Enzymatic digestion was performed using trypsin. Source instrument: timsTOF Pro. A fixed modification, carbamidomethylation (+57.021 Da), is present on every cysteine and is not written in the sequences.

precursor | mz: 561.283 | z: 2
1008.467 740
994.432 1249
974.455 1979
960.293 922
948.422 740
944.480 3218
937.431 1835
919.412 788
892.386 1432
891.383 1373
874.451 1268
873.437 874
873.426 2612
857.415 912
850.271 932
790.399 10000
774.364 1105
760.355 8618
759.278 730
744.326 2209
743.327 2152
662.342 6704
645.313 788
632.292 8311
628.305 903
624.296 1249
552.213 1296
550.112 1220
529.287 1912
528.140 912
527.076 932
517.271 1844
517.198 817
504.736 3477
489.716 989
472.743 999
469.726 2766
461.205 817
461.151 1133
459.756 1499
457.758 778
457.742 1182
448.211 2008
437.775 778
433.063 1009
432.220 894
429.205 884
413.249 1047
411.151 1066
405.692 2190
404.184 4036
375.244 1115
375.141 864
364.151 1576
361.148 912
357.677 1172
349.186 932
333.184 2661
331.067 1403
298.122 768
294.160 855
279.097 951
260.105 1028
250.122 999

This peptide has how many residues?
It has 10 residues.

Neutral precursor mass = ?
Taking the proton mass 1.00728 off the m/z and then multiplying by 2 gives 1120.551 Da.

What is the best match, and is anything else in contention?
{"IAM[Oxidation]QTLDTGR": "99%"}

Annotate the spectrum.
790.40 is y7, 662.34 is y6, 504.74 is y9++, 333.18 is y3, 448.21 is y4, 937.43 is y8, 873.44 is y8-CH4SO, 645.31 is y6-NH3, 919.41 is y8-H2O, 1008.47 is y9
Likely co-fragmented peptide: ETMQDLNDR/2 at m/z 561.24, with 404.18 is y3, 517.27 is y4, 632.29 is y5, 760.36 is y6